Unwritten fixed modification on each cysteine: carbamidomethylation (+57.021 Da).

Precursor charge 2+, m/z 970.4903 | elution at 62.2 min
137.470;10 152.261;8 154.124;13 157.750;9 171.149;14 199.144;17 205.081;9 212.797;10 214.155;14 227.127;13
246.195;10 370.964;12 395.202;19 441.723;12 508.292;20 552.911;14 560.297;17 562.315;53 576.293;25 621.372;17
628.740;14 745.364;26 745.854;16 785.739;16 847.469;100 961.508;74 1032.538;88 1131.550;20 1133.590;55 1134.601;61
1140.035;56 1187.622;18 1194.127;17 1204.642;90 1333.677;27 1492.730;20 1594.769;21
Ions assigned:
171.149: a2
199.144: b2
395.202: y3
508.292: y4
621.372: y5
847.469: y7
961.508: y8
1032.538: y9
1133.590: y10
1134.601: y10 13C
1187.622: y11-NH3
1204.642: y11
1492.730: y13
Suggested sequence: VVFTCQATANPEILGYR with an M+1 precursor [75%]; VVFTCQ[+0.9840]ATANPEILGYR [15%]
Protein match: Kin of IRRE-like protein 1 (KIRREL1, Q96J84) | Protein positions: 240-256 | Neutral mass: 1938.966 Da (M+1 peak)

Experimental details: The sample is from Homo sapiens. Sample details: strain: U2OS; treatment: untreated; time: 0 h; extract: His10-SUMO-2 conjugate purification (denaturing). The protease used was trypsin. Fragmentation technique: HCD.